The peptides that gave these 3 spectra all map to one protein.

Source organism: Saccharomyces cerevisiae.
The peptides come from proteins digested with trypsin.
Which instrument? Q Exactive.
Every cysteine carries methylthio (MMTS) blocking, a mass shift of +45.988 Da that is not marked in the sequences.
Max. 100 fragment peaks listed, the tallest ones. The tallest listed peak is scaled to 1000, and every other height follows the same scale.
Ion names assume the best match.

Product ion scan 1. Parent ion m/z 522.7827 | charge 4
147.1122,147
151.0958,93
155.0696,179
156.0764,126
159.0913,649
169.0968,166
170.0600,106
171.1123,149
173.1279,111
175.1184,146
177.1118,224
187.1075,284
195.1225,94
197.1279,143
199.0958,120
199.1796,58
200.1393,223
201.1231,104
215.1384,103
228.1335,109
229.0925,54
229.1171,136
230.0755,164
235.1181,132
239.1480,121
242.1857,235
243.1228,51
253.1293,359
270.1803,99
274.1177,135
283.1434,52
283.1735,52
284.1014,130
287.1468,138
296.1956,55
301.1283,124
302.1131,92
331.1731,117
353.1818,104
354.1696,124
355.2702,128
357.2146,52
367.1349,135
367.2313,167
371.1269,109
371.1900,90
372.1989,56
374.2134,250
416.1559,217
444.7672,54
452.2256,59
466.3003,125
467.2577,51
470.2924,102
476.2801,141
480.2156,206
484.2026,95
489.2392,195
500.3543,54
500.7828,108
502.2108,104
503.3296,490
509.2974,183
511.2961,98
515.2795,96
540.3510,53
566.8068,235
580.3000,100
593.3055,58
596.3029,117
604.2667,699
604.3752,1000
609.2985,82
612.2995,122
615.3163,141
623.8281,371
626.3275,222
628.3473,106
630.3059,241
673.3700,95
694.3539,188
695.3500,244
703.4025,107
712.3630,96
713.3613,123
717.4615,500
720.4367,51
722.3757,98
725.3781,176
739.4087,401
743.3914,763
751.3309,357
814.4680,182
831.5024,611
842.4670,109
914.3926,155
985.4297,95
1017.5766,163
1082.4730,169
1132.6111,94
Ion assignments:
147.1122  y1 +K
503.3296  y4 +SLR
604.3752  y5 +T
717.4615  y6 +L
831.5024  y7 +N
1017.5766  y8 +W
509.2974  y8 2+
1132.6111  y9 +D
566.8068  y9 2+
623.8281  y10 2+ +N
673.3700  y11 2+ +V
242.1857  b2 +IK
355.2702  b3 +I
470.2924  b4 +D
743.3914  b7 +GTD
372.1989  b7 2+
842.4670  b8 +V
200.1393  y3-NH3 2+
814.4680  y7-NH3
500.7828  y8-NH3 2+
615.3163  y10-NH3 2+
725.3781  b7-H2O
357.2146  int KID
416.1559  int NDW
159.0913  imm W
Peptide call: IKIDGTDVNDWNLTSLRK 0.99

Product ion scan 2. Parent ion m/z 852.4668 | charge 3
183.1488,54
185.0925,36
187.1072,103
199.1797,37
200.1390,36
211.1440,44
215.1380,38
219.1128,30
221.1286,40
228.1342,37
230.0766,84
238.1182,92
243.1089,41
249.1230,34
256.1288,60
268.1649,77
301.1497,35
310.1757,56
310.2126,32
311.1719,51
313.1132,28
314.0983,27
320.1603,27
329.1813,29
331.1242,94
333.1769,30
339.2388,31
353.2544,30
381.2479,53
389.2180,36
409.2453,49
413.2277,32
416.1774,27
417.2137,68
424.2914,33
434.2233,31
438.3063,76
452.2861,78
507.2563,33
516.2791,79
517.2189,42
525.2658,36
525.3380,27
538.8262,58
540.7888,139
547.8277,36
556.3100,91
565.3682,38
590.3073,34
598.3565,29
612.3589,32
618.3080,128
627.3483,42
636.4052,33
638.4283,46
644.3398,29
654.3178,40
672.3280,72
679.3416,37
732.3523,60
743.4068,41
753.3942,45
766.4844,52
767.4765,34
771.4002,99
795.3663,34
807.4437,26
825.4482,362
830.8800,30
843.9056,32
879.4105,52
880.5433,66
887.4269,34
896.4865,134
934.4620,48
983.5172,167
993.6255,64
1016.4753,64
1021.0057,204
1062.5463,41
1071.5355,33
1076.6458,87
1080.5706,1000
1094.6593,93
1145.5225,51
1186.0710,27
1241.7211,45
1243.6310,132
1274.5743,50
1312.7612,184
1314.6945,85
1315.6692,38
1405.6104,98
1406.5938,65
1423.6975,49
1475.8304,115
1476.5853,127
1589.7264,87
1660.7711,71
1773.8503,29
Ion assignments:
310.1757  y2 +YK
409.2453  y3 +V
556.3100  y4 +F
627.3483  y5 +A
825.4482  y7 +PT
413.2277  y7 2+
896.4865  y8 +A
983.5172  y9 +S
1080.5706  y10 +P
540.7888  y10 2+
1243.6310  y11 +Y
339.2388  b3 +KPI
438.3063  b4 +V
525.3380  b5 +S
638.4283  b6 +I
766.4844  b7 +Q
1094.6593  b10 +NLT
547.8277  b10 2+
1241.7211  b11 +F
1312.7612  b12 +A
1475.8304  b13 +Y
807.4437  y7-H2O
211.1440  b4-NH3 2+
1076.6458  b10-H2O
538.8262  b10-H2O 2+
612.3589  b11-H2O 2+
185.0925  int PS
187.1072  int VS
200.1390  int NL-CO
215.1380  int LT
219.1128  int FA
221.1286  int TF-CO
228.1342  int NL
238.1182  int PSA-H2O
243.1089  int QN
249.1230  int TF
256.1288  int PSA
310.2126  int PIV
311.1719  int SIQ-H2O
320.1603  int TFA
329.1813  int SIQ
417.2137  int PTAF
516.2791  int PTAFV
525.2658  int PSAPTA
679.3416  int PTAFVY
Peptide call: KPIVSIQNLTFAYPSAPTAFVYK 0.99

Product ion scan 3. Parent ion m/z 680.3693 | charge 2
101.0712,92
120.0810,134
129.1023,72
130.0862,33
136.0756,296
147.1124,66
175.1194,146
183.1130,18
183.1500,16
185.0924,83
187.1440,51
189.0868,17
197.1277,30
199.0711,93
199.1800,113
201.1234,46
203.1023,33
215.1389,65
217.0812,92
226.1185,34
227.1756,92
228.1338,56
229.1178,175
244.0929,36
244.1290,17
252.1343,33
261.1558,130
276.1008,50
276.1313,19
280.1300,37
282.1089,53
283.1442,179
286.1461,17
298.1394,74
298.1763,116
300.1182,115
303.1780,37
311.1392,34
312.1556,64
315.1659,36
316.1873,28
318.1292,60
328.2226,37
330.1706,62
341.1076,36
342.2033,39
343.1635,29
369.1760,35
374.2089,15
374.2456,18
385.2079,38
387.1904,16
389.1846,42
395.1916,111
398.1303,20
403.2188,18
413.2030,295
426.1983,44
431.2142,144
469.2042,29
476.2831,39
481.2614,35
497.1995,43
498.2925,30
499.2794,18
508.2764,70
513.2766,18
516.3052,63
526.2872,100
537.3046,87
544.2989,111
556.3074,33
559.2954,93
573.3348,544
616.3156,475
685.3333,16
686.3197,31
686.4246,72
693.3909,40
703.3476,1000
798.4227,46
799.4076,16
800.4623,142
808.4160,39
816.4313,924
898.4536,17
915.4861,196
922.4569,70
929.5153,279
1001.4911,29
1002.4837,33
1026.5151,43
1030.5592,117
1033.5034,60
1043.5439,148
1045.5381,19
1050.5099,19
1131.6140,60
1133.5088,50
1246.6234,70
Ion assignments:
175.1194  y1 +R
303.1780  y2 +Q
374.2089  y3 +A
559.2954  y5 +GQ
616.3156  y6 +G
703.3476  y7 +S
816.4313  y8 +L
929.5153  y9 +L
1030.5592  y10 +T
1131.6140  y11 +T
1246.6234  y12 +D
229.1178  b2 +ID
330.1706  b3 +T
431.2142  b4 +T
544.2989  b5 +L
286.1461  y2-NH3
685.3333  y7-H2O
686.3197  y7-NH3
798.4227  y8-H2O
799.4076  y8-NH3
312.1556  b3-H2O
413.2030  b4-H2O
526.2872  b5-H2O
201.1234  a2
403.2188  a4
516.3052  a5
185.0924  int TT-H2O
187.1440  int TL-CO
197.1277  int TL-H2O
199.1800  int LL-CO
203.1023  int TT
215.1389  int TL
227.1756  int LL
298.1763  int TTL-H2O
300.1182  int DTT-H2O
315.1659  int LSGG
316.1873  int TTL
318.1292  int DTT
328.2226  int TLL
101.0712  imm Q
Peptide call: IDTTLLSGGQAQR 0.90
Likely interfering peptide: ESVQDNLPSTIR (2+), giving b2 217.0812, y4 476.2831, y5 573.3348, y7 800.4623, y8 915.4861, y9 1043.5439

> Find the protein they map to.
Alpha-factor-transporting ATPase (STE6, P12866).

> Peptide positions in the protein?
KPIVSIQNLTFAYPSAPTAFVYK (1049-1071), IKIDGTDVNDWNLTSLRK (1111-1128), IDTTLLSGGQAQR (1185-1197).

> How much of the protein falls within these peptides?
The coverage comes to 54 of 1290 residues, or 4%.